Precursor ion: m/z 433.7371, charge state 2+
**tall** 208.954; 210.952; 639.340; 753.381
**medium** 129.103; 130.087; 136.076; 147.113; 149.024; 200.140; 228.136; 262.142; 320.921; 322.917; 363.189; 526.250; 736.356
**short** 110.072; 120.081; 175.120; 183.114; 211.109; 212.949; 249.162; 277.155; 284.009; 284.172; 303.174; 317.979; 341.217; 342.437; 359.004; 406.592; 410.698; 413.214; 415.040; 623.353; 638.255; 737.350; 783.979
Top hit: INLYTDK
Estimated probability: 99%
Mods: none | Error: +5.9 ppm | Share of listed intensity explained: 55% | Backbone bonds with an ion: 6 of 6
Peak identities:
  129.103 y1-H2O
  130.087 y1-NH3
  136.076 Y immonium
  147.113 y1
  200.140 a2
  211.109 b2-NH3
  228.136 b2
  249.162 int LY-CO
  262.142 y2
  277.155 int LY
  341.217 b3
  363.189 y3
  526.250 y4
  639.340 y5
  736.356 y6-NH3
  753.381 y6

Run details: In terms of species, the sample is from Homo sapiens. Ions fragmented via HCD.